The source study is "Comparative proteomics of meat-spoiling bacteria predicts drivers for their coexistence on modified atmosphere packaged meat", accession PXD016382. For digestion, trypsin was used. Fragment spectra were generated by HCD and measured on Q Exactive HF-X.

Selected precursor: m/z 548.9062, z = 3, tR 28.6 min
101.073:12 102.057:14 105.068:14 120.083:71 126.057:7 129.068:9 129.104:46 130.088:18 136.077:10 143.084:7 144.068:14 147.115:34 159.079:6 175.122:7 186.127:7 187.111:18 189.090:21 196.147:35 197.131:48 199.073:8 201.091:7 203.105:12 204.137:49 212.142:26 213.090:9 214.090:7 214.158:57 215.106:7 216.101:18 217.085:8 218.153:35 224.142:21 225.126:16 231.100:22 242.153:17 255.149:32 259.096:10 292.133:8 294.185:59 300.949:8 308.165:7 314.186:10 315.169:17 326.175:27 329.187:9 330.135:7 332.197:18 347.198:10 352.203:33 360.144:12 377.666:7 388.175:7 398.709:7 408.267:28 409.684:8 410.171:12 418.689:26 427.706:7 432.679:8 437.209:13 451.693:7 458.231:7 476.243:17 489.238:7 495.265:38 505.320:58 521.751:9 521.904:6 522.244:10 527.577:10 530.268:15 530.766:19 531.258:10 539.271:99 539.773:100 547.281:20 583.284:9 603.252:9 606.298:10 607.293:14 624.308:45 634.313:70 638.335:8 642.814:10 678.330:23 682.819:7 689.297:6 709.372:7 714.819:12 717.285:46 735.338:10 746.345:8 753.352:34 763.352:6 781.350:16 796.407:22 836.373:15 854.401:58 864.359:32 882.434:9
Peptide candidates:
- DTDRDNFM(+15.99)SAEEAK (prob. 0.99)
Elemental formula: C65H101N19O29S; Theoretical neutral mass: 1643.6733 Da; Mass error: +14.2 ppm; Backbone bonds with an ion: 10 of 13; Protein match: ATP-dependent Clp protease proteolytic subunit (clpP, A0A2R7ZYR3); Residues: 168-181; Organism: Carnobacterium divergens
Fragment ions: 120.083 imm. F, 634.313 y6+, 717.285 b6+, 129.104 y1-H2O+, 218.153 y2+, 147.115 y1+, 864.359 b7+, 189.090 a2+, 547.281 y5+, 130.088 y1-NH3+, 476.243 y4+, 781.350 y7+, 102.057 imm. E, 714.819 y12++, 527.577 precursor-CH4SO+++, 347.198 y3+, 603.252 b5+, 329.187 y3-H2O+, 432.679 b7++, 217.085 b2+, 199.073 b2-H2O+, 458.231 y4-H2O+, 682.819 y12-CH4SO++, 330.135 int(AEE), 689.297 a6+
Another precursor seems to contribute: QLTEEYQGK, 2+, precursor 548.28. Ions: 204.137 y2+, 242.153 b2+, 332.197 y3+, 495.265 y4+, 624.308 y5+, 753.352 y6+, 854.401 y7+